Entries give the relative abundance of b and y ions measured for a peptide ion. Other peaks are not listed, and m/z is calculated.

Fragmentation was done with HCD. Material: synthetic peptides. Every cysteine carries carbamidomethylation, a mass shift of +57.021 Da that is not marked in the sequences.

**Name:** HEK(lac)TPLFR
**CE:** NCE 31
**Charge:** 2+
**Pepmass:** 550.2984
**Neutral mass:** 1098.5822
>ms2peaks
	175.1190   100 <y1>
	267.1088   66 <b2>
	322.1874   1 <y2>
	417.2476   8 <y6(2+)>
	435.2714   4 <y3>
	467.2249   10 <b3>
	481.7689   5 <y7(2+)>
	532.3242   65 <y4>
	568.2725   18 <b4>
	633.3719   27 <y5>
	665.3253   8 <b5>
	778.4094   10 <b6>
	833.4880   64 <y6>
	925.4778   1 <b7>
	962.5306   79 <y7>
$$$$

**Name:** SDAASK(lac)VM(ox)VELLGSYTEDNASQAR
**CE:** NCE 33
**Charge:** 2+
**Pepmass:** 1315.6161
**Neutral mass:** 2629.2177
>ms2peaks
	175.1190   65 <y1>
	274.1034   54 <b3>
	646.3267   93 <y6>
	991.4439   41 <y9>
	1241.5393   28 <y11>
	1298.5608   100 <y12>
	1411.6448   32 <y13>
$$$$

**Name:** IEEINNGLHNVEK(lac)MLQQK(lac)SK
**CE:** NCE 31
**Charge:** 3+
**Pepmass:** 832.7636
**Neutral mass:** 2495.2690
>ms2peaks
	147.1128   79 <y1>
	234.1448   18 <y2>
	243.1339   100 <b2>
	372.1765   56 <b3>
	402.2347   4 <y6(2+)>
	434.2609   25 <y3>
	485.2606   14 <b4>
	562.3195   27 <y4>
	567.7805   8 <b10(2+)>
	617.3148   2 <b11(2+)>
	632.3343   6 <y9(2+)>
	681.8361   7 <b12(2+)>
	690.3781   32 <y5>
	713.3464   6 <b6>
	770.3679   9 <b7>
	781.8941   1 <b13(2+)>
	803.4622   27 <y6>
	807.4194   7 <y12(2+)>
	883.4520   1 <b8>
	892.4722   20 <y14(2+)>
	934.5026   16 <y7>
	949.4937   15 <y15(2+)>
	1006.5151   12 <y16(2+)>
	1020.5109   12 <b9>
	1063.0571   12 <y17(2+)>
	1127.5785   36 <y18(2+)>
	1132.0730   3 <b18(2+)>
	1134.5538   5 <b10>
	1134.6188   12 <y8>
	1175.5890   9 <b19(2+)>
	1192.0997   5 <y19(2+)>
	1233.6222   3 <b11>
	1263.6613   21 <y9>
	1362.6648   12 <b12>
	1362.7297   7 <y10>
	1476.7727   3 <y11>
	1693.8214   7 <b14>
	1897.9800   2 <y15>
$$$$

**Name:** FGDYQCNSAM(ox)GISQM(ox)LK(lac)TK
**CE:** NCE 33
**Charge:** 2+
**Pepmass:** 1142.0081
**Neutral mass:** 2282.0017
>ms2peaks
	147.1128   37 <y1>
	248.1605   79 <y2>
	320.1241   100 <b3>
	448.2766   86 <y3>
	561.3607   33 <y4>
	923.4866   85 <y7>
	1093.5922   33 <y9>
$$$$

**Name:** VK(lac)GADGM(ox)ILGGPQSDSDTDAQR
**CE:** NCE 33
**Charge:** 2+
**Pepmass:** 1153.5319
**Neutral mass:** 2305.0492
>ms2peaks
	175.1190   17 <y1>
	300.1918   18 <b2>
	357.2133   14 <b3>
	374.2146   39 <y3>
	489.2416   10 <y4>
	590.2892   23 <y5>
	747.3342   6 <b7>
	792.3483   26 <y7>
	907.3752   8 <y8>
	994.4072   15 <y9>
	1219.5186   27 <y11>
	1276.5400   35 <y12>
	1333.5615   100 <y13>
	1446.6455   42 <y14>
	1559.7296   11 <y15>
$$$$

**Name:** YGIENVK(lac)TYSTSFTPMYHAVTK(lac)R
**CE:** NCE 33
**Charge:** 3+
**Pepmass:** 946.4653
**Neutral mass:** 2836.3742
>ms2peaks
	175.1190   31 <y1>
	221.0921   13 <b2>
	334.1761   9 <b3>
	463.2187   6 <b4>
	476.2827   20 <y3>
	575.3511   23 <y4>
	587.8055   27 <y9(2+)>
	638.3293   5 <y10(2+)>
	646.3882   24 <y5>
	676.3301   8 <b6>
	783.4471   35 <y6>
	832.3961   6 <b14(2+)>
	849.4194   17 <y14(2+)>
	876.4462   7 <b7>
	930.9511   8 <y15(2+)>
	946.5105   51 <y7>
	1077.5510   8 <y8>
	1081.5330   13 <y17(2+)>
	1174.6038   100 <y9>
	1275.6514   24 <y10>
	1328.6368   6 <b11>
	1422.7198   15 <y11>
	1509.7518   14 <y12>
	1697.8315   11 <y14>
$$$$

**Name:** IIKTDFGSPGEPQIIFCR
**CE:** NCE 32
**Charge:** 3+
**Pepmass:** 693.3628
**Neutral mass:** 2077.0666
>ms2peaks
	175.1190   53 <y1>
	227.1754   7 <b2>
	298.1547   6 <y4(2+)>
	335.1496   9 <y2>
	467.2524   44 <y7(2+)>
	480.2635   1 <b9(2+)>
	482.2180   18 <y3>
	508.7742   2 <b10(2+)>
	571.3450   2 <b5>
	573.2955   5 <b11(2+)>
	595.3021   26 <y4>
	608.8108   23 <y10(2+)>
	652.3268   3 <y11(2+)>
	708.3862   25 <y5>
	718.4134   5 <b6>
	836.4447   11 <y6>
	862.4669   11 <b8>
	926.4565   1 <y16(2+)>
	933.4975   100 <y7>
	952.4847   6 <b17(2+)>
	959.5197   2 <b9>
	982.9986   3 <y17(2+)>
	1016.5411   5 <b10>
	1119.5615   5 <y9>
	1145.5837   8 <b11>
	1216.6143   4 <y10>
$$$$

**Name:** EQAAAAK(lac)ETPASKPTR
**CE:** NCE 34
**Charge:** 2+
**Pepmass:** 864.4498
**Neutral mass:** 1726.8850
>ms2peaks
	175.1190   27 <y1>
	258.1085   29 <b2>
	329.1456   32 <b3>
	373.2194   47 <y3>
	400.1827   18 <b4>
	471.2198   15 <b5>
	501.3144   11 <y4>
	542.2569   6 <b6>
	588.3464   10 <y5>
	593.8250   9 <y10(2+)>
	629.3435   8 <y11(2+)>
	659.3835   6 <y6>
	664.8621   6 <y12(2+)>
	700.3806   7 <y13(2+)>
	735.8992   16 <y14(2+)>
	742.3730   6 <b7>
	756.4363   86 <y7>
	857.4839   70 <y8>
	986.5266   93 <y9>
	1186.6426   79 <y10>
	1257.6797   100 <y11>
	1328.7168   78 <y12>
	1399.7540   38 <y13>
	1470.7911   28 <y14>
$$$$

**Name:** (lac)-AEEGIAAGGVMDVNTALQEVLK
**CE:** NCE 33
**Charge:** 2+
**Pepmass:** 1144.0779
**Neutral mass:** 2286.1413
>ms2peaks
	147.1128   17 <y1>
	260.1969   35 <y2>
	359.2653   28 <y3>
	459.1722   1 <b4>
	488.3079   43 <y4>
	616.3665   60 <y5>
	643.2933   1 <b6>
	680.8607   2 <y12(2+)>
	729.4505   66 <y6>
	730.3949   1 <y13(2+)>
	800.4876   46 <y7>
	901.5353   44 <y8>
	1015.5782   100 <y9>
	1114.6466   49 <y10>
	1229.6736   57 <y11>
	1360.7141   3 <y12>
	1516.8040   4 <y14>
	1573.8254   5 <y15>
	1644.8625   3 <y16>
	1715.8997   3 <y17>
$$$$

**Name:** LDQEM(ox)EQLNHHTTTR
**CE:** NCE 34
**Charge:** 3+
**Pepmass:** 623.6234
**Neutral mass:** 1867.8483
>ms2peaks
	175.1190   36 <y1>
	229.1183   35 <b2>
	276.1666   11 <y2>
	308.1641   14 <y5(2+)>
	357.1768   11 <b3>
	376.6935   13 <y6(2+)>
	377.2143   24 <y3>
	433.7150   13 <y7(2+)>
	478.2620   60 <y4>
	490.2570   20 <y8(2+)>
	554.2863   17 <y9(2+)>
	615.3209   100 <y5>
	618.8076   29 <y10(2+)>
	692.3253   36 <y11(2+)>
	752.3798   38 <y6>
	756.8466   28 <y12(2+)>
	820.8759   21 <y13(2+)>
	866.4227   48 <y7>
	878.3894   40 <y14(2+)>
	979.5068   32 <y8>
	1107.5654   18 <y9>
$$$$